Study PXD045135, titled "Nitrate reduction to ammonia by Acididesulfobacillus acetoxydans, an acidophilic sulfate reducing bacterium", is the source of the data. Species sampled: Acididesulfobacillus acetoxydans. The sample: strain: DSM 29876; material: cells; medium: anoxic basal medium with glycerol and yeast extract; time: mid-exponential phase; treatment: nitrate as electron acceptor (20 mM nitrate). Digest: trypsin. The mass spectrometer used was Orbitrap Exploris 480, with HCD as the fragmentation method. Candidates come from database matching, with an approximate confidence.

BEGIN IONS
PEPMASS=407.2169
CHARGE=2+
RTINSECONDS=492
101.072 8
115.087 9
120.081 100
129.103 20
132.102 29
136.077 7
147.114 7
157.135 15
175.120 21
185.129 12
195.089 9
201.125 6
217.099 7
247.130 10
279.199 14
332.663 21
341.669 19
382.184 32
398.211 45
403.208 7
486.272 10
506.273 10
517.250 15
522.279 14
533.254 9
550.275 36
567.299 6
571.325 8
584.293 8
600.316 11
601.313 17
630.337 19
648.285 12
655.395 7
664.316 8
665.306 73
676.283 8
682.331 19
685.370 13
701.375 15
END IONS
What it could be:
1) QNRPADL: 95%
PTMs: none
Theoretical neutral mass: 812.4141 Da
Explained intensity: 46%
Backbone bonds with an ion: 4 of 6
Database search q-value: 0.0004
Protein match: Signal transduction histidine kinase, sporulation regulator SpoOB (DEACI_0043, A0A8S0WV81)
Protein's organism: Acididesulfobacillus acetoxydans
Measured neutral mass: 812.419 Da
Ions assigned: 665.306 = b6-NH3, 398.211 = precursor-H2O^2, 550.275 = b5-NH3, 382.184 = b3-NH3, 132.102 = y1, 332.663 = b6-H2O^2, 341.669 = b6^2, 682.331 = b6, 685.370 = y6, 247.130 = y2, 571.325 = y5, 664.316 = b6-H2O, 101.072 = a1, 567.299 = b5